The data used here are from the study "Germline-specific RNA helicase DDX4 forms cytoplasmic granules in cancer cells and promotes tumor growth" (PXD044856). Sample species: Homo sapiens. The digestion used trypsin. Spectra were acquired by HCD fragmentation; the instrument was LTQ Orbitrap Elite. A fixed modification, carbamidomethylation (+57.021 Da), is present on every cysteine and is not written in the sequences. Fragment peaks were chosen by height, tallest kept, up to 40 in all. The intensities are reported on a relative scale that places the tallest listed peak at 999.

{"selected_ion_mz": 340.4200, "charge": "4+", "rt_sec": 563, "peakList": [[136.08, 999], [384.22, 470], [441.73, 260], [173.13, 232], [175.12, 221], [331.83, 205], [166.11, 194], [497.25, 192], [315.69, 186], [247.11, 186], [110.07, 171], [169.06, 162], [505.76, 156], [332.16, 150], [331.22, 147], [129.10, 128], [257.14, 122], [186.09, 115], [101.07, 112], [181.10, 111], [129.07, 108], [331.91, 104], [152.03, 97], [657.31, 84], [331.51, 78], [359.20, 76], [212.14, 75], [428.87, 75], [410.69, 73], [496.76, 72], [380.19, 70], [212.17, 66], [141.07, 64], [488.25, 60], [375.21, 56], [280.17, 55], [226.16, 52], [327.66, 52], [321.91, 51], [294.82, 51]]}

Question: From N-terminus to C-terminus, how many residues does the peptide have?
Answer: The peptide has 11 residues.

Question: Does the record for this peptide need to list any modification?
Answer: Modifications to report: none.

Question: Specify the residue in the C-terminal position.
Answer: R, arginine.

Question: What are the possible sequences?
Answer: GQYQDHAIDRR
Posterior probability: 99%

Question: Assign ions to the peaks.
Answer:
ion	m/z
y1	175.12
y2	331.22
y2++	166.11
y4++	280.17
y5++	315.69
y6++	384.22
y7++	441.73
y7+++	294.82
y8++	505.76
b2	186.09
y6-H2O++	375.21
y8-H2O++	496.76
y8-NH3++	497.25
b2-NH3	169.06
Q immonium	101.07
H immonium	110.07
Y immonium	136.08

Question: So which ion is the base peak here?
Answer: The ion observed at m/z 136.08 is Y immonium. It represents the immonium ion of tyrosine.